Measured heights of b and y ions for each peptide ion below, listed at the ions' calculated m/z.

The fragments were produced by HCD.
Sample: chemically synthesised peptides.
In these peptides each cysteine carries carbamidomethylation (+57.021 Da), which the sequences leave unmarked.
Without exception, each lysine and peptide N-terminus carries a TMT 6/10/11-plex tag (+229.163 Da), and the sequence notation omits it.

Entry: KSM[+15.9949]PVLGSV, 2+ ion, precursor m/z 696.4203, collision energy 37
#1 118.086;50 [y1]
#2 205.118;183 [y2]
#3 262.140;50 [y3]
#4 375.224;50 [y4]
#5 459.778;133 [b4++]
#6 509.312;999 [b5++]
#7 565.854;400 [b6++]
#8 571.345;83 [y6]
#9 587.428;117 [b1]
#10 594.365;216 [b7++]
#11 637.881;117 [b8++]
#12 674.460;100 [b2]
#13 821.496;67 [b3]
#14 1017.617;33 [b5]

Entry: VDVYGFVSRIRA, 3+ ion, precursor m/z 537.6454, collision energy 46
#1 246.156;40 [y2]
#2 301.690;10 [y5++]
#3 329.239;150 [b1]
#4 359.240;60 [y3]
#5 444.266;999 [b2]
#6 453.269;20 [y8++]
#7 515.341;130 [y4]
#8 534.801;20 [y9++]
#9 543.334;450 [b3]
#10 584.335;70 [y10++]
#11 602.373;20 [y5]
#12 626.848;10 [b9++]
#13 641.849;10 [y11++]
#14 683.390;10 [b10++]
#15 701.442;10 [y6]
#16 706.397;80 [b4]
#17 763.419;230 [b5]
#18 905.532;20 [y8]
#19 910.487;20 [b6]
#20 1068.595;10 [y9]

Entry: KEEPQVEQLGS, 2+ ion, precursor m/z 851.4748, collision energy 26
#1 163.071;10 [y2]
#2 276.155;20 [y3]
#3 404.214;30 [y4]
#4 535.816;100 [b5++]
#5 585.350;150 [b6++]
#6 587.428;20 [b1]
#7 649.871;310 [b7++]
#8 713.901;999 [b8++]
#9 716.471;30 [b2]
#10 770.443;609 [b9++]
#11 798.953;300 [b10++]
#12 845.513;110 [b3]
#13 857.436;40 [y8]
#14 1070.625;40 [b5]
#15 1169.693;50 [b6]
#16 1298.736;60 [b7]

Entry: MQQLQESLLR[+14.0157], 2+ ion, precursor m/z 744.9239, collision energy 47
#1 189.135;999 [y1]
#2 302.219;70 [y2]
#3 361.211;509 [b1]
#4 415.303;30 [y3]
#5 489.269;400 [b2]
#6 502.335;110 [y4]
#7 617.328;430 [b3]
#8 631.377;20 [y5]
#9 730.412;150 [b4]
#10 759.436;20 [y6]
#11 858.471;70 [b5]
#12 872.520;20 [y7]
#13 987.513;50 [b6]
#14 1074.545;20 [b7]

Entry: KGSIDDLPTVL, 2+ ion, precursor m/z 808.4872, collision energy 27
#1 231.170;60 [y2]
#2 332.218;10 [y3]
#3 429.271;330 [y4]
#4 480.300;210 [b5++]
#5 537.813;669 [b6++]
#6 542.355;50 [y5]
#7 587.428;30 [b1]
#8 594.355;549 [b7++]
#9 642.882;160 [b8++]
#10 693.406;619 [b9++]
#11 742.940;999 [b10++]
#12 844.566;20 [b4]
#13 959.593;30 [b5]
#14 1074.620;150 [b6]
#15 1187.704;260 [b7]

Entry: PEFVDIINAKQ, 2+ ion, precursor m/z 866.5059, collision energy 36
#1 456.266;420 [b2]
#2 504.334;210 [y2]
#3 575.371;230 [y3]
#4 603.334;360 [b3]
#5 689.414;320 [y4]
#6 702.402;210 [b4]
#7 703.398;80 [y10++]
#8 793.471;290 [b10++]
#9 802.498;330 [y5]
#10 817.429;999 [b5]
#11 915.582;270 [y6]
#12 930.513;370 [b6]
#13 1030.609;210 [y7]
#14 1043.597;220 [b7]
#15 1129.678;140 [y8]
#16 1157.640;160 [b8]
#17 1228.677;140 [b9]
#18 1276.746;100 [y9]
#19 1405.789;30 [y10]

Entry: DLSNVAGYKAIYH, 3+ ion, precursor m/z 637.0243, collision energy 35
#1 156.077;999 [y1]
#2 319.140;470 [y2]
#3 345.197;100 [b1]
#4 430.763;20 [y5++]
#5 432.224;40 [y3]
#6 458.281;80 [b2]
#7 503.261;40 [y4]
#8 512.295;10 [y6++]
#9 540.806;40 [y7++]
#10 545.313;70 [b3]
#11 576.324;20 [y8++]
#12 659.356;519 [b4]
#13 703.906;340 [b9++]
#14 739.424;699 [b10++]
#15 758.425;160 [b5]
#16 795.966;460 [b11++]
#17 829.462;70 [b6]
#18 860.519;20 [y5]
#19 877.498;170 [b12++]
#20 886.483;70 [b7]
#21 1049.547;20 [b8]
#22 1080.604;40 [y7]
#23 1151.641;20 [y8]

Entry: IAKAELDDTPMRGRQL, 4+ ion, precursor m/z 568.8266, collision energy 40
#1 132.102;50 [y1]
#2 343.254;170 [b1]
#3 386.278;150 [b3++]
#4 414.291;90 [b2]
#5 416.262;10 [y3]
#6 421.797;170 [b4++]
#7 429.242;100 [y7++]
#8 473.283;150 [y4]
#9 479.766;879 [y8++]
#10 486.318;539 [b5++]
#11 537.280;190 [y9++]
#12 542.860;120 [b6++]
#13 594.793;40 [y10++]
#14 600.374;500 [b7++]
#15 620.338;30 [y14+++]
#16 629.384;60 [y5]
#17 644.017;60 [y15+++]
#18 651.335;40 [y11++]
#19 657.887;999 [b8++]
#20 708.411;80 [b9++]
#21 751.375;20 [y13++]
#22 857.477;50 [y7]
#23 958.525;30 [y8]

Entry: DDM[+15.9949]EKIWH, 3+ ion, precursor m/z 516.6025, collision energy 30
#1 156.077;906 [y1]
#2 342.156;333 [y2]
#3 345.197;37 [b1]
#4 406.753;19 [y4++]
#5 455.240;37 [y3]
#6 460.224;148 [b2]
#7 544.792;55 [y6++]
#8 547.284;537 [b5++]
#9 602.305;19 [y7++]
#10 603.826;999 [b6++]
#11 607.260;37 [b3]
#12 696.865;684 [b7++]

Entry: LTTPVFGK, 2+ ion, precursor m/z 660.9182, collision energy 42
#1 343.254;999 [b1]
#2 376.276;529 [y1]
#3 388.747;20 [y5++]
#4 433.297;689 [y2]
#5 444.302;809 [b2]
#6 545.350;549 [b3]
#7 580.366;809 [y3]
#8 642.402;20 [b4]
#9 679.434;140 [y4]
#10 741.471;170 [b5]
#11 776.487;909 [y5]
#12 877.534;120 [y6]
#13 888.539;60 [b6]
#14 945.561;30 [b7]
#15 978.582;170 [y7]